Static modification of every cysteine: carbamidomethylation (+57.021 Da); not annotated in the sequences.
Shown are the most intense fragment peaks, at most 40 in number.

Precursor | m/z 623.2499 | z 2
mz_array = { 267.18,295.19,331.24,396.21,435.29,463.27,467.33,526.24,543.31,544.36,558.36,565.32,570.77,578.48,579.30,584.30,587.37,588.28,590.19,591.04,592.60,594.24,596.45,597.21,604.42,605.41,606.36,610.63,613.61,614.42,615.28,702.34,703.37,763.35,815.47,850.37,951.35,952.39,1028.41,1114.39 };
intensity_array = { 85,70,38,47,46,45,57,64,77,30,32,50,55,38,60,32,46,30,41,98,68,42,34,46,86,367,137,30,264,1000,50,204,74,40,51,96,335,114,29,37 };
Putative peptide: MYTSDENEEK
Conf.: high, 90%
Mods: none; Calculated mass: 1244.4867 Da; Mass error: -1.2 ppm; Intensity explained: 41%; Bond coverage: 4 of 9; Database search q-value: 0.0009; Residues the ladder does not order: D5-K10
Marked peaks:
a2: 267.18
b2: 295.19
b3: 396.21
prec-H2O²⁺: 614.42
y6: 763.35
y7: 850.37
y8: 951.35
y9: 1114.39

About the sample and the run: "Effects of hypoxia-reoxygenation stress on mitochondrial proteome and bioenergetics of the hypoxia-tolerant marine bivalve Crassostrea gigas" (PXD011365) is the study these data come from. Sample species: Magallana gigas. Conditions of this sample: material: gill mitochondria; extract: phosphoprotein-enriched mitochondrial proteins. The protein sample was treated with trypsin for digestion. The fragment scans are low resolution (about ±0.5 m/z).